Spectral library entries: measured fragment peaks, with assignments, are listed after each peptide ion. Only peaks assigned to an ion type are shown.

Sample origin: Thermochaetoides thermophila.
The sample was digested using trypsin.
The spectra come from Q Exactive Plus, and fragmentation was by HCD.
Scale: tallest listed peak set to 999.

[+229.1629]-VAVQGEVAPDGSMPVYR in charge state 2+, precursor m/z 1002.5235
175.119, 185 (y1)
197.128, 49 (int. PV)
230.170, 450 (tag ion)
270.108, 34 (int. PDG)
301.243, 270 (a1)
321.155, 75 (y2-NH3)
329.238, 376 (b1)
338.182, 34 (y2)
357.140, 34 (int. PDGS)
372.279, 63 (a2)
400.275, 493 (b2)
471.349, 96 (a3)
499.343, 337 (b3)
517.274, 111 (y4-NH3)
534.304, 125 (y4)
599.406, 38 (a4)
627.401, 243 (b4)
684.426, 63 (b5)
785.472, 65 (a6)
809.396, 999 (y7)
813.466, 309 (b6)
884.537, 43 (a7)
912.533, 274 (b7)
983.572, 397 (b8)
993.520, 98 (p-H2O(2+))
994.016, 153 (p-NH3(2+))
1021.476, 339 (y9)
1092.511, 276 (y10)
1191.579, 168 (y11)
1195.651, 292 (b10)
1320.619, 77 (y12)
1339.703, 34 (b12)
1340.702, 35 (b12 isotope)
1377.641, 279 (y13)
1452.742, 36 (b13-H2O)
1488.673, 112 (y14-NH3)
1505.702, 205 (y14)
1604.774, 131 (y15)
1675.806, 203 (y16)
Conf.: 99%

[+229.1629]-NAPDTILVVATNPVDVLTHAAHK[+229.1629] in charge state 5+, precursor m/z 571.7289
143.117, 44 (int. VA-CO)
169.133, 82 (int. PV-CO)
171.112, 69 (int. VA)
171.149, 133 (int. VV-CO)
185.164, 152 (int. LV-CO)
197.128, 38 (int. PV)
199.144, 106 (int. VV)
213.159, 132 (int. LV)
216.097, 56 (int. TN)
230.169, 67 (tag ion)
270.180, 40 (int. VVA)
312.154, 96 (int. PVD)
312.227, 36 (int. LVV)
344.212, 55 (b1)
376.275, 177 (y1)
387.254, 38 (a2)
396.736, 88 (y5(2+))
411.223, 68 (int. PVDV)
415.249, 289 (b2)
447.261, 118 (y6(2+))
472.942, 163 (y11(3+))
503.802, 107 (y7(2+))
513.333, 202 (y2)
553.337, 144 (y8(2+))
584.371, 252 (y3)
610.850, 505 (y9(2+))
627.329, 399 (b4)
655.408, 247 (y4)
660.384, 152 (y10(2+))
699.906, 59 (y11-H2O(2+))
700.383, 55 (a5)
708.910, 999 (y11(2+))
710.363, 316 (b5-H2O)
728.376, 905 (b5)
757.421, 36 (y12-NH3(2+))
765.932, 186 (y12(2+))
792.468, 171 (y5)
813.466, 100 (a6)
816.455, 165 (y13(2+))
823.450, 51 (b6-H2O)
841.460, 608 (b6)
851.974, 211 (y14(2+))
893.513, 165 (y6)
901.508, 78 (y15(2+))
954.545, 164 (b7)
1006.599, 100 (y7)
1053.615, 41 (b8)
1220.697, 53 (y9)
Conf.: 99%

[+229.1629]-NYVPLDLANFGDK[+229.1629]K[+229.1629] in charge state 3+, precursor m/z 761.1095
120.080, 63 (imm(F))
136.075, 59 (imm(Y))
230.169, 478 (tag ion)
326.170, 164 (int. PLD)
344.212, 224 (b1)
367.269, 315 (y2(2+))
376.274, 154 (y1)
479.279, 165 (a2)
507.275, 430 (b2)
526.827, 107 (y5(2+))
578.348, 152 (a3)
583.849, 67 (y6(2+))
606.344, 999 (b3)
619.367, 86 (y7(2+))
675.909, 503 (y8(2+))
733.424, 94 (y9(2+))
733.532, 123 (y2)
755.104, 160 (p-H2O(3+))
755.434, 358 (p-NH3(3+))
829.486, 52 (y11-H2O(2+))
838.491, 818 (y11(2+))
888.027, 116 (y12(2+))
905.581, 209 (y4)
931.505, 402 (b6)
953.529, 69 (b13(2+))
969.558, 109 (y13(2+))
1026.582, 137 (b7-H2O)
1052.648, 116 (y5)
1115.623, 62 (b8)
1166.687, 107 (y6)
1237.730, 107 (y7)
1548.784, 91 (b12)
1675.970, 74 (y11)
Conf.: 99%

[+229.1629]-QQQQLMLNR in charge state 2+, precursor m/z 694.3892
104.052, 86 (imm(M))
158.092, 98 (y1-NH3)
175.119, 688 (y1)
230.170, 993 (tag ion)
272.135, 259 (y2-NH3)
289.161, 106 (y2)
330.233, 214 (a1)
358.228, 511 (b1)
385.219, 114 (y3-NH3)
402.245, 145 (y3)
486.285, 360 (b2)
533.287, 144 (y4)
614.346, 339 (b3)
629.337, 281 (y5-NH3)
646.369, 154 (y5)
685.381, 157 (p-H2O(2+))
685.873, 999 (p-NH3(2+))
742.403, 647 (b4)
774.425, 205 (y6)
827.490, 115 (a5)
855.489, 717 (b5)
902.491, 326 (y7)
969.504, 92 (b6-NH3)
986.526, 948 (b6)
1013.525, 130 (y8-NH3)
1030.546, 669 (y8)
1099.614, 231 (b7)
Conf.: 99%

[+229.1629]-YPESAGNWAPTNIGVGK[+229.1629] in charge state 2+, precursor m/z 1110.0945
227.102, 36 (int. PE)
230.169, 642 (tag ion)
313.150, 53 (int. PTN)
365.237, 287 (a1)
376.274, 145 (y1)
393.232, 566 (b1)
433.296, 340 (y2)
532.363, 124 (y3)
589.386, 460 (y4)
591.334, 44 (a3)
619.326, 142 (b3)
678.364, 47 (a4)
702.470, 157 (y5)
706.358, 106 (b4)
749.402, 54 (a5)
777.393, 113 (b5)
816.513, 106 (y6)
834.418, 67 (b6)
913.981, 137 (y16(2+))
917.561, 46 (y7)
920.466, 53 (a7)
948.460, 253 (b7)
996.594, 29 (y8-H2O)
997.588, 31 (y8-NH3)
1014.611, 999 (y8)
1085.646, 253 (y9)
1101.093, 66 (p-H2O(2+))
1101.582, 245 (p-NH3(2+))
1106.544, 141 (a8)
1134.537, 258 (b8)
1177.582, 70 (a9)
1188.558, 29 (b9-NH3)
1205.575, 449 (b9)
1271.729, 110 (y10)
1442.785, 48 (y12)
1513.815, 30 (y13)
1517.715, 55 (b12)
1600.861, 47 (y14)
1826.949, 76 (y16)
Conf.: 99%